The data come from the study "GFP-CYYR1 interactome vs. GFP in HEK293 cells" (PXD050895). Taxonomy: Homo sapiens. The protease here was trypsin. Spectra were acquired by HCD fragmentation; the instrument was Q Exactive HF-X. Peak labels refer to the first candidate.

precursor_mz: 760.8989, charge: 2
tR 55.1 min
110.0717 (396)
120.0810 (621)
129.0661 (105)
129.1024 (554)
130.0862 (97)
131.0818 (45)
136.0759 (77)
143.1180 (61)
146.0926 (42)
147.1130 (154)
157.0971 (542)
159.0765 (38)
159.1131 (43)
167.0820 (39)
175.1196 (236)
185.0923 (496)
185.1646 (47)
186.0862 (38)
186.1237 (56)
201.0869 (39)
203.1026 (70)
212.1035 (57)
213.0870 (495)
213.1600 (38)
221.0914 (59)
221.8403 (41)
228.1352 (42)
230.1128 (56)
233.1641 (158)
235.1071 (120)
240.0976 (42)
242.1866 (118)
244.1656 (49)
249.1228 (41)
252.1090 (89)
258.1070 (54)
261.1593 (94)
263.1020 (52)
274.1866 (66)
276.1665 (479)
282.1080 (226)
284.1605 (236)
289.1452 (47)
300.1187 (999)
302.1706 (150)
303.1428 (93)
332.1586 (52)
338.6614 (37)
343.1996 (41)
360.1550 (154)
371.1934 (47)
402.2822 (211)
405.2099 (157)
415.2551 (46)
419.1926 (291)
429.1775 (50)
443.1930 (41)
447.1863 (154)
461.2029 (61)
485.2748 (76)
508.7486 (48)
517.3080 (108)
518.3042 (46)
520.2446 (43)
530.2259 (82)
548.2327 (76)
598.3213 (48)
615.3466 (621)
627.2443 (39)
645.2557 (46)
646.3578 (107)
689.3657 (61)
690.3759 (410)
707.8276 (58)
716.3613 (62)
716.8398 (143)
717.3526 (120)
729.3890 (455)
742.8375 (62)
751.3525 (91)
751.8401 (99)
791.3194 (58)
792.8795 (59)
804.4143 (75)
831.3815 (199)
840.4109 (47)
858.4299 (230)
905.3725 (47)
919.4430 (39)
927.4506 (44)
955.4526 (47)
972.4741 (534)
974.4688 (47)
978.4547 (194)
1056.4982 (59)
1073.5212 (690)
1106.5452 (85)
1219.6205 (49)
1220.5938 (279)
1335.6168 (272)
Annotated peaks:
y1 147.1130
y7 831.3815
y8 978.4547
y9 1106.5452
y10 1219.6205
b2 203.1026
b3 302.1706
b4 415.2551
y1-H2O 129.1024
y1-NH3 130.0862
b2-H2O 185.0923
b3-H2O 284.1605
imm. F 120.0810
Match: TTVLKFPDDQTQK
Confidence in the match: 0.55
Other candidates: other [0.45]
Neutral mass: 1519.783 Da